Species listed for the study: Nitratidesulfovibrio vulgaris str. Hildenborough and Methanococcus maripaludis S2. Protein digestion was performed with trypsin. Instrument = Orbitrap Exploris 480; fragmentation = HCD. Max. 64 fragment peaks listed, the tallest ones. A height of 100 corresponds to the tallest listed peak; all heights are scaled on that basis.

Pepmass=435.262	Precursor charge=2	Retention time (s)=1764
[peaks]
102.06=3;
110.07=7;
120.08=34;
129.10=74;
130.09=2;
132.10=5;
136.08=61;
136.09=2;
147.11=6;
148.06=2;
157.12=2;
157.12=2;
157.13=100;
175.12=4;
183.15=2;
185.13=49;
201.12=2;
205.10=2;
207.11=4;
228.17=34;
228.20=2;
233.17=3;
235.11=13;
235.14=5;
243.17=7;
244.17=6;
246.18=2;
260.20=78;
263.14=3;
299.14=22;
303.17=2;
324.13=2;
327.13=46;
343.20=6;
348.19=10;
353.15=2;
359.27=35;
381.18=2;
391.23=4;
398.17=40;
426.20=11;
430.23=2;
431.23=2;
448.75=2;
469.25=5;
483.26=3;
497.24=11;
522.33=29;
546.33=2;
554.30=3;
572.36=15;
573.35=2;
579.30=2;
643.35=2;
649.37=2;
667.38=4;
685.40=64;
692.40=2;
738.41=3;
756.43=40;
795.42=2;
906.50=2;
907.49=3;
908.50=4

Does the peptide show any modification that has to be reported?
No, there is none to report.

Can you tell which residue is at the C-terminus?
Leucine or isoleucine [L/I].

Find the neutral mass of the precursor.
Multiplying (m/z − 1.00728) by 2 gives a neutral mass of 868.509 Da.

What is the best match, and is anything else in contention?
LAYYVKL (firm)

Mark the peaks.
y1 132.10, imm. Y 136.08, a2 157.13, b2 185.13, internal AY-28 207.11, internal VK 228.17, internal AY 235.11, internal YV-28 235.14, y2-17 243.17, y2 260.20, internal YV 263.14, internal YY-28 299.14, internal YY 327.13, y5^2 343.20, b3 348.19, y3 359.27, internal YVK 391.23, internal AYY 398.17, internal YYV 426.20, internal AYYV 497.24, y4 522.33, internal YYVK 554.30, y5 685.40, b6 738.41, y6 756.43

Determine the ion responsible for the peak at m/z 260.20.
Ion: y2. m/z: 260.20. Corresponds to the last 2 residues (KL), charge 1+.